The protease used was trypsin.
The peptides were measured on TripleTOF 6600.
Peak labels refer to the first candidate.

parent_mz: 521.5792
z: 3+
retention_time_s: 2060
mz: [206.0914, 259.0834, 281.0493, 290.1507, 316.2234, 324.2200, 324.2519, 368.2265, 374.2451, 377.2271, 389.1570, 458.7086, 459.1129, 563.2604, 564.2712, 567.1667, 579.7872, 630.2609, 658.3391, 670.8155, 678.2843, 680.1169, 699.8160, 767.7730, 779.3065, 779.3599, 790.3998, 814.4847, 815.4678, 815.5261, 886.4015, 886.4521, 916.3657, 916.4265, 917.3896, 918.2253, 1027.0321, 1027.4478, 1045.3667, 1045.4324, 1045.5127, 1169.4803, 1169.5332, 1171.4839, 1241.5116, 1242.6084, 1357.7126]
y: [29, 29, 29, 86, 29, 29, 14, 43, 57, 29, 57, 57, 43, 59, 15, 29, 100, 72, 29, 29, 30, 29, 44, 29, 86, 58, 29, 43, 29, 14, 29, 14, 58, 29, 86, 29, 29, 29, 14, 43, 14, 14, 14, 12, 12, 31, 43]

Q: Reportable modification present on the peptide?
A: Modifications to report: none.

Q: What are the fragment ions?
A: 290.1507 -> y2+; 563.2604 -> y4+; 678.2843 -> y5+; 779.3065 -> y6+; 916.3657 -> y7+; 458.7086 -> y7++; 1045.4324 -> y8+; 1027.4478 -> y8-H2O+; 1241.5116 -> y10-H2O+; 670.8155 -> y11-H2O++; 699.8160 -> y12-NH3++; 564.2712 -> y4+ isotope

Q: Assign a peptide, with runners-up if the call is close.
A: FGVTIEHTDSWDR
Assignment confidence: 0.99